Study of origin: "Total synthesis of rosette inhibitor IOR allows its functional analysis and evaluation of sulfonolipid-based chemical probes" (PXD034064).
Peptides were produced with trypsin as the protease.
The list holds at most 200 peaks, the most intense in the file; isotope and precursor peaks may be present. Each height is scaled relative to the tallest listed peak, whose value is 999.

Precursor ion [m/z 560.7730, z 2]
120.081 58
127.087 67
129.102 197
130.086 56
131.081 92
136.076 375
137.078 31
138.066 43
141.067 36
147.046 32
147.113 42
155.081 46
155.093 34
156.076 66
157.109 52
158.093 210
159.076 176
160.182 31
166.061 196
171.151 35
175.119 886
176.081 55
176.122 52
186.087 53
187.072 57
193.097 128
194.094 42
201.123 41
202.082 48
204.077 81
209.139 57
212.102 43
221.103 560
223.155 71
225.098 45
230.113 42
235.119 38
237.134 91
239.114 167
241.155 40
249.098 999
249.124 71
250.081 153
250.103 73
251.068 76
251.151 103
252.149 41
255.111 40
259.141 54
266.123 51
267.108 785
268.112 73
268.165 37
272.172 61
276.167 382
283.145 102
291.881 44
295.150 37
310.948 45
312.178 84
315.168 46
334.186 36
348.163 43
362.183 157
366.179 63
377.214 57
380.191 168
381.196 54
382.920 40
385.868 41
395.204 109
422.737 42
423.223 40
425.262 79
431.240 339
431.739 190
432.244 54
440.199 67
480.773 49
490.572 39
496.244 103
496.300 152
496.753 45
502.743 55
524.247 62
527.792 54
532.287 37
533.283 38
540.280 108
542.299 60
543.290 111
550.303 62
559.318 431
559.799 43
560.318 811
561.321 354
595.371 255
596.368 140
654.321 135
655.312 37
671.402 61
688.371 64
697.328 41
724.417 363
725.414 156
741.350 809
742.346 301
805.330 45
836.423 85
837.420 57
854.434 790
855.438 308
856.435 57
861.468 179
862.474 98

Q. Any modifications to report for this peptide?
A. The answer is no.

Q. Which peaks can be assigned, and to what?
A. 249.098 (b2-H2O) | 175.119 (y1) | 741.350 (y6) | 854.434 (y7) | 267.108 (b2) | 276.167 (y2) | 136.076 (imm Y) | 855.438 (y7 M+1) | 158.093 (y1-NH3) | 380.191 (b3) | 239.114 (a2) | 362.183 (b3-H2O) | 654.321 (y5) | 540.280 (y4) | 251.151 (internal HL) | 496.244 (y8++) | 836.423 (y7-H2O) | 250.103 (b2-H2O M+1) | 268.112 (b2 M+1) | 223.155 (internal HL-CO) | 377.214 (y3) | 856.435 (y7 M+2) | 837.420 (y7-H2O M+1) | 259.141 (y2-NH3) | 381.196 (b3 M+1) | 176.122 (y1 M+1) | 157.109 (y1-H2O) | 202.082 (internal SN) | 315.168 (internal LSN) | 201.123 (internal LS) | 137.078 (imm Y M+1)

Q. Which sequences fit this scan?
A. EHLSNYTTR - 0.99

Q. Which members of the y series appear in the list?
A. y1, y2, y3, y4, y5, y6, y7 and y8.

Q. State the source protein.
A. tRNA-dihydrouridine synthase (PTSG_05765, F2UB60, Salpingoeca rosetta), residues 426 to 434.

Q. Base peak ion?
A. The ion b2-H2O gives the peak at m/z 249.098; it corresponds to the first 2 residues (EH), charge 1+ after loss of water.